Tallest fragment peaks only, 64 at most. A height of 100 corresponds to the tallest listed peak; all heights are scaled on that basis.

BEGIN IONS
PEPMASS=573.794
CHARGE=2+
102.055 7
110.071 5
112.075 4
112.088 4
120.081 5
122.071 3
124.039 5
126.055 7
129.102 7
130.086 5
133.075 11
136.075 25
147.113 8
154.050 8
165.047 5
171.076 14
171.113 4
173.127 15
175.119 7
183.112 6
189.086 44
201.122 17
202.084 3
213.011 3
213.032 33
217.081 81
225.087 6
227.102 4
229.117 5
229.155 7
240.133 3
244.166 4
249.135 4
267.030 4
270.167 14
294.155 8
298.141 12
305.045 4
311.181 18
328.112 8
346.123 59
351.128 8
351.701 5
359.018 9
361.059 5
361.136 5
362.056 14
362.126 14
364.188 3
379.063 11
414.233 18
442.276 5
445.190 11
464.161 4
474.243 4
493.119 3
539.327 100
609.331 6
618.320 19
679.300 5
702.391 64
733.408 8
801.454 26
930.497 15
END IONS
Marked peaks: y2 +PL (229.16) | y4 +GR (442.28) | y5 +P (539.33) | y5^2 (270.17) | y6 +Y (702.39) | y6^2 (351.70) | y7 +V (801.45) | y8 +E (930.50) | b2 +SE (217.08) | b3 +E (346.12) | b4 +V (445.19) | b3-18 (328.11) | a2 (189.09) | EV-28 internal (201.12) | EV internal (229.12) | PGR internal (311.18) | YPGR internal (474.24) | Imm-E (102.06) | Imm-R-17 (112.09) | Imm-Y (136.08)
First choice: SEEVYPGRPL
Assignment confidence: 99%
PTMs: none
Chemical formula: C51H79N13O17
Protein: Pyruvate kinase (DASC09_000290, A0AAV5QDD5)
Protein positions: 75-84
Neutral mass: 1145.573 Da
Cleavage: one end was not made by the enzyme
Order taken from the database: S1-E2, G7-R8, P9-L10

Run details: Species sampled: Saccharomycopsis capsularis. Experimental condition: strain: NRRL Y-17639; genotype: tRNA-Leu(CAG) deletion; material: cells; treatment: sporulation condition; medium: YM agar; time: 24 days at 25 °C. The digesting enzyme was trypsin. Acquisition instrument: Q Exactive. Charge deconvolution was applied to those fragments whose charge was readable.